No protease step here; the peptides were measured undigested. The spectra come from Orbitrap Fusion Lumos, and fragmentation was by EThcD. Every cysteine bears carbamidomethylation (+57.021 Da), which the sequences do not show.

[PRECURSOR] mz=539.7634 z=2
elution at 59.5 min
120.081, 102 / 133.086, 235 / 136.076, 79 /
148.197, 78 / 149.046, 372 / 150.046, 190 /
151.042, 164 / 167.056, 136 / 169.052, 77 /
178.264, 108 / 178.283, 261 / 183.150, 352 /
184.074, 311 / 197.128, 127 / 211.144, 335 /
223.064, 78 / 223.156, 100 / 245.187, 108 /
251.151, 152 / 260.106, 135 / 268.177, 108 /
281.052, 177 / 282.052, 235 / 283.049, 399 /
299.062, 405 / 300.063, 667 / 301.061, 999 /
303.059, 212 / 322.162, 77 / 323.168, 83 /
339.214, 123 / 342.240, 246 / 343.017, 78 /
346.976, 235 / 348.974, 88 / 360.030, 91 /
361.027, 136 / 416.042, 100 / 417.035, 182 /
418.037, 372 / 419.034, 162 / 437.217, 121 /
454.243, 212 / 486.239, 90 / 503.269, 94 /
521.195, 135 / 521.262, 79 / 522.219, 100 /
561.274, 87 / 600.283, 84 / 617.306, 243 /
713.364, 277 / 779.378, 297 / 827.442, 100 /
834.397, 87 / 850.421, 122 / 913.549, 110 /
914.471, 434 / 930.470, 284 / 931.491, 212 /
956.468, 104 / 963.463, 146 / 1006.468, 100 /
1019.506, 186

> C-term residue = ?
Y, that is, tyrosine.

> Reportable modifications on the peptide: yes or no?
No modification to report.

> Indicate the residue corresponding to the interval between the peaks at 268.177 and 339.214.
The two peaks differ by 71.037; this matches alanine (A), residue mass 71.037.

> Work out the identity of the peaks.
136.08 -> imm Y | 223.16 -> a(2) | 251.15 -> b(2) | 268.18 -> c(2) | 339.21 -> c(3) | 437.22 -> b(4) | 454.24 -> c(4) | 600.28 -> b(5) | 617.31 -> c(5) | 713.36 -> b(6) | 827.44 -> c(7) | 914.47 -> c(8)

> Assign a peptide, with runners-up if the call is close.
HIADYLPSY (prob. 99%)

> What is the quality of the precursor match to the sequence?
Against the calculated m/z of 539.7638, the error is -0.8 ppm.

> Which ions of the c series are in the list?
c2, c3, c4, c5, c7 and c8.

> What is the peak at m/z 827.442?
The peak at m/z 827.442 is assigned to c(7), which represents the first 7 residues (HIADYLP), charge 1+.

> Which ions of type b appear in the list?
b2, b4, b5 and b6.